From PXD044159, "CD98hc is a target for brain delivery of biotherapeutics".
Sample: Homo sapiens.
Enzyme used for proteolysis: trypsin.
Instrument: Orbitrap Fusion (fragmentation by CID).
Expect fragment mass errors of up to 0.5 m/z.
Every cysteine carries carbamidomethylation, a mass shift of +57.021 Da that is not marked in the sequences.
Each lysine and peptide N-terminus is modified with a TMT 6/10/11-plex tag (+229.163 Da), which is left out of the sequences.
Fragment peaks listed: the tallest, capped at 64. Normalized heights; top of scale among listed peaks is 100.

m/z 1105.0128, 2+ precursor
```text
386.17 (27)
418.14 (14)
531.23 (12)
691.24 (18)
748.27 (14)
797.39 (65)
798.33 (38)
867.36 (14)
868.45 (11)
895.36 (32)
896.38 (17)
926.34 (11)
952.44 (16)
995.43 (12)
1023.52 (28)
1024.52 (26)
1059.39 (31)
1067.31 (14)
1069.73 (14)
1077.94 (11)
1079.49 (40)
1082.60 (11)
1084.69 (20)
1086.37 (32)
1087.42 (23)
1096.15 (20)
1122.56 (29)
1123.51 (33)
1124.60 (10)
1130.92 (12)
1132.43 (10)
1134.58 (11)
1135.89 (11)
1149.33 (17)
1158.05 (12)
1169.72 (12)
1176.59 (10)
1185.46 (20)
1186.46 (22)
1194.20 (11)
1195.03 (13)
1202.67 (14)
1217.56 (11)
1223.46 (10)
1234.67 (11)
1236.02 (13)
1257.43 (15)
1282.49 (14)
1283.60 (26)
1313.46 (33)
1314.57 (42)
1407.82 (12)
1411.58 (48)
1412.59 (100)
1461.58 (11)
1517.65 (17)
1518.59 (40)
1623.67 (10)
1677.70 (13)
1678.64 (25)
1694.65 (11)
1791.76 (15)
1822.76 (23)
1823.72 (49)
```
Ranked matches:
  GMLCGFGAVCEPN[Deamidated]AEGPGR - 45%
Neutral mass: 2208.011 Da
Assigned peaks: y4 (386.17) | y10 (1087.42) | y11 +V (1186.46) | y12 +A (1257.43) | y13 +G (1314.57) | y14 +F (1461.58) | y15 +G (1518.59) | y16 +C (1678.64) | y17 +L (1791.76) | b2 +GM (418.14) | b3 +L (531.23) | b4 +C (691.24) | b5 +G (748.27) | b6 +F (895.36) | b7 +G (952.44) | b8 +A (1023.52) | b9 +V (1122.56) | b10 +C (1282.49) | b11 +E (1411.58) | b13 +PN[Deamidated] (1623.67) | b14 +A (1694.65) | b15 +E (1823.72) | b14-NH3 (1677.70) | a6 (867.36) | a8 (995.43) | precursor-H2O²⁺ (1096.15)